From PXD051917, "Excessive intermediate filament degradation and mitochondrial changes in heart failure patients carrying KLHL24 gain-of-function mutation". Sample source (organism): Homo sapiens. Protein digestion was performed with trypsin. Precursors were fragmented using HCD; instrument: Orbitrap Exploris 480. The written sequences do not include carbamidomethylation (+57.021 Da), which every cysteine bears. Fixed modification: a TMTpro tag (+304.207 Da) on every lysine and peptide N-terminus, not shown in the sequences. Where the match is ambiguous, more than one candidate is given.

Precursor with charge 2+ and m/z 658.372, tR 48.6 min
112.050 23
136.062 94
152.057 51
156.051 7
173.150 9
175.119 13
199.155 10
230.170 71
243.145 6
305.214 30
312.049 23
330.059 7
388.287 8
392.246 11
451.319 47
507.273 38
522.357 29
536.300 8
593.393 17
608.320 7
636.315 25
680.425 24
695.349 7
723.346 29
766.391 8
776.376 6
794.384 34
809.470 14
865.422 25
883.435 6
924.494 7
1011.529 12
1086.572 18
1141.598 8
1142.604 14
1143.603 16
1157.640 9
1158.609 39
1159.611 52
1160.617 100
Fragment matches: 305.214 is intact tag | 392.246 is b1 | 451.319 is y1 | 507.273 is b2 | 522.357 is y2 | 593.393 is y3 | 608.320 is a3 | 636.315 is b3 | 680.425 is y4 | 695.349 is a4 | 723.346 is b4 | 766.391 is a5 | 776.376 is b5-18 | 794.384 is b5 | 809.470 is y5 | 865.422 is b6 | 924.494 is y6
Best candidate: SDESAAK
Estimated probability: 0.99
PTMs: only the fixed ones
Calculated mass: 1314.7276 Da
Share of listed intensity explained: 37%
Protein's organism: Homo sapiens
Measured neutral mass: 1314.729 Da
Residues the ladder does not order: none